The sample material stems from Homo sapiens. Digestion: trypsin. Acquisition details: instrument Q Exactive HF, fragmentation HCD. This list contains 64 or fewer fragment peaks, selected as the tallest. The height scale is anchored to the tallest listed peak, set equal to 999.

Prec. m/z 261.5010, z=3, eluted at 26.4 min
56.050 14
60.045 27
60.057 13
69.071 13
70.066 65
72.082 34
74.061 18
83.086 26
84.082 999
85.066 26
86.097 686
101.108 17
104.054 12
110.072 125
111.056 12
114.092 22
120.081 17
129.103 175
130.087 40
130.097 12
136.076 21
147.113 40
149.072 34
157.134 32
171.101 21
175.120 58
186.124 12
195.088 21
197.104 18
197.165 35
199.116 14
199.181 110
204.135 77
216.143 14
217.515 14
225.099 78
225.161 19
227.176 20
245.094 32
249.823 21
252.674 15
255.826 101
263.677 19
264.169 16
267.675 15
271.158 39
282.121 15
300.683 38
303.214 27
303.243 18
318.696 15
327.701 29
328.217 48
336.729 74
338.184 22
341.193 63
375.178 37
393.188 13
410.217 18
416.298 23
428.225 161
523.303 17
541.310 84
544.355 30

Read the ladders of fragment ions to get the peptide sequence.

Precursor (3+) at m/z 261.5010: neutral mass 781.481 Da.

Beginning at water plus a proton (19.018), read the y ions from the C-terminus:
y1 147.113: +128.095 = K
y2 204.135: +57.022 = G
y3 341.193: +137.058 = H
y4 428.225: +87.032 = S
y5 541.310: +113.085 = L/I
MH+ minus the last y ion: 241.18 = a gap (could be K + L/I, in either order)

Result: (241.18 Da)LSHGK, incomplete where a mass is shown. Any L could be I.

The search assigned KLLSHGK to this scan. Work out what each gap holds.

241.18: KL, 241.179 by calculation
The peptide's calculated mass is 781.481 Da.

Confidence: high
Ions assigned: Imm-S = 60.045; y1++ = 74.061; Imm-K-NH3 = 84.082; Imm-L/I = 86.097; a1+ = 101.108; Imm-H = 110.072; y1-H2O+ = 129.103; y1-NH3+ = 130.087; y1+ = 147.113; y3++ = 171.101; y2-H2O+ = 186.124; y2+ = 204.135; b2-NH3+ = 225.161; precursor-NH3+++ = 255.826; y5++ = 271.158; int SHG = 282.121; b6++ = 318.696; y6++ = 327.701; int LSH = 338.184; y3+ = 341.193; y4-H2O+ = 410.217; y4+ = 428.225; y5-H2O+ = 523.303; y5+ = 541.310